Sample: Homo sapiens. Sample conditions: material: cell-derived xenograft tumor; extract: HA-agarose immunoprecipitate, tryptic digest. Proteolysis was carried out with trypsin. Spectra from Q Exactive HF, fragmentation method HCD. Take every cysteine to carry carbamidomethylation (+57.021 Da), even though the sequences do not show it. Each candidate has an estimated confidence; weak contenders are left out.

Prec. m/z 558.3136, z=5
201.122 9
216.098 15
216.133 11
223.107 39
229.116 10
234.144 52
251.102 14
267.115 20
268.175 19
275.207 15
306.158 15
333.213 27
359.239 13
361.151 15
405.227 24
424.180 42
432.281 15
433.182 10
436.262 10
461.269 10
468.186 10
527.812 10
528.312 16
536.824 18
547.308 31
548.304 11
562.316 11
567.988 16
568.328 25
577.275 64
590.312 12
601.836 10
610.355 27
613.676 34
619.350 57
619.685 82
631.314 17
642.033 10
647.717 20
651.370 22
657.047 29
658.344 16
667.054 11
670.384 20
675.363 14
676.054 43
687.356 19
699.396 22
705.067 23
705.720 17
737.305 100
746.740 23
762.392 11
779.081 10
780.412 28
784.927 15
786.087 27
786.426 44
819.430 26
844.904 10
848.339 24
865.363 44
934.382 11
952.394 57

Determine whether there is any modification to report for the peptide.
No, none.

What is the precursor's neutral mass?
By the relation M = (m/z − 1.00728) × 5, M is 2786.532 Da.

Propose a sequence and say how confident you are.
KRPAPPRPATFPTRQPGLGSQDVVSK
Confidence: very high

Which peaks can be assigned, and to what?
y2-H2O	216.133
y2	234.144
b2-NH3	268.175
y3	333.213
y4	432.281
b4-NH3	436.262
b10-H2O++	527.812
b10-NH3++	528.312
b10++	536.824
y5	547.308
b15+++	567.988
b11-NH3++	601.836
b11++	610.355
b17+++	619.350
b17+++ iso1	619.685
b18+++	657.047
y6-NH3	658.344
y6	675.363
b19+++	676.054
b20+++	705.067
y21+++	746.740
y7	762.392
y22+++	779.081
y15++	784.927
b22+++	786.087
b22+++ iso1	786.426
y8	819.430